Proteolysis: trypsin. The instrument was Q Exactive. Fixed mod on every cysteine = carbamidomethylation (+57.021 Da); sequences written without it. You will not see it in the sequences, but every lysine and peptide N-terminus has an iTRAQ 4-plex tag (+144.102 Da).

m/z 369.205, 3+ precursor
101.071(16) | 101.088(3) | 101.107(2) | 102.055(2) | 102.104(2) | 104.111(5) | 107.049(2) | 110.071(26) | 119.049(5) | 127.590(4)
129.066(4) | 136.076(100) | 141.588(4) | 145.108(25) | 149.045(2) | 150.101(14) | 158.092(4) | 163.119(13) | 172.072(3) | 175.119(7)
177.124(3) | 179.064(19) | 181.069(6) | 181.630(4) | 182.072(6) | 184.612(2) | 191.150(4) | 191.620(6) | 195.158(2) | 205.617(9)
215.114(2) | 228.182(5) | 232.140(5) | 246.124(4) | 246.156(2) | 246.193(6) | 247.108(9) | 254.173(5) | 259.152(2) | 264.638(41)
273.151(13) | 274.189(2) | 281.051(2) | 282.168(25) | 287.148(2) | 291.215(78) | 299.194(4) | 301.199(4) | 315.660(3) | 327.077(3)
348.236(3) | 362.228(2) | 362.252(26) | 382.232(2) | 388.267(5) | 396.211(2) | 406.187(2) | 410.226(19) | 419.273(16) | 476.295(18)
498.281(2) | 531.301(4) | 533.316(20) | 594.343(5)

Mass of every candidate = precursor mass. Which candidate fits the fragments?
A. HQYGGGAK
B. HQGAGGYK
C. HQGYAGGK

The answer is A, HQYGGGAK.

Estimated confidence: almost certain
Ion assignments: 101.071 -> Q immonium | 110.071 -> H immonium | 129.066 -> int(GA) | 136.076 -> Y immonium | 141.588 -> b1^2 | 145.108 -> tag ion | 172.072 -> int(GGG) | 181.630 -> y2^2 | 205.617 -> b2^2 | 254.173 -> a1 | 274.189 -> y1-NH3 | 282.168 -> b1 | 287.148 -> b3^2 | 291.215 -> y1 | 315.660 -> b4^2 | 362.252 -> y2 | 382.232 -> a2 | 410.226 -> b2 | 419.273 -> y3 | 476.295 -> y4 | 533.316 -> y5